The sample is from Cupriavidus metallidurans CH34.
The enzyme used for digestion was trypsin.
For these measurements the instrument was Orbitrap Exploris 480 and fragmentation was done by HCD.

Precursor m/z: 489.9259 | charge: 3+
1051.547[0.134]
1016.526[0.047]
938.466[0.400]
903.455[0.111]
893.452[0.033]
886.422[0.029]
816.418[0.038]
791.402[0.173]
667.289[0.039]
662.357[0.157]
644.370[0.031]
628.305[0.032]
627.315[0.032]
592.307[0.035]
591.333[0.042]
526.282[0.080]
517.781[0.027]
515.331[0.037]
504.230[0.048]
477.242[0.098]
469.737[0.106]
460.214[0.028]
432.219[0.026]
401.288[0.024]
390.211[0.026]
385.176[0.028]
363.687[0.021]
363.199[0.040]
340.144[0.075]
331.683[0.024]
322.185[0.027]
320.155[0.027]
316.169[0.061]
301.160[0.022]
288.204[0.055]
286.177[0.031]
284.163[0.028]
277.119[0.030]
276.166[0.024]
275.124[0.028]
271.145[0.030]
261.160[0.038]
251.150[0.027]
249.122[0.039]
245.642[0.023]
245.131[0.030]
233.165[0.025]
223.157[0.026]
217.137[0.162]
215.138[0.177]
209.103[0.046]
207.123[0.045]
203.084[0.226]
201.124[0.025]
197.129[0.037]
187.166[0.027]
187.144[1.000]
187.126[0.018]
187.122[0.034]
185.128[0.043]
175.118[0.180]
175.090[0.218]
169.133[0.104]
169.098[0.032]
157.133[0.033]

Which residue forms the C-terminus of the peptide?
Arginine [R].

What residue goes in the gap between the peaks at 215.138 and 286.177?
The spacing comes out at 71.039. That corresponds to alanine (A), residue mass 71.037.

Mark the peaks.
175.118 [y1], 276.166 [y2], 363.199 [y3], 477.242 [y4], 662.357 [y5], 331.683 [y5^2+], 791.402 [y6], 938.466 [y7], 469.737 [y7^2+], 1051.547 [y8], 526.282 [y8^2+], 627.315 [y10^2+], 215.138 [b2], 286.177 [b3], 460.214 [y4-NH3], 197.129 [b2-H2O], 187.144 [a2], 157.133 [internal LA-CO], 175.090 [internal AM-CO], 185.128 [internal LA], 203.084 [internal AM], 217.137 [internal MI-CO], 233.165 [internal IF-CO], 245.131 [internal MI], 249.122 [internal FE-CO], 261.160 [internal IF], 277.119 [internal FE], 316.169 [internal LAM]

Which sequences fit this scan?
TLAMIFEK[Carbamidomethyl]NSTR, 90%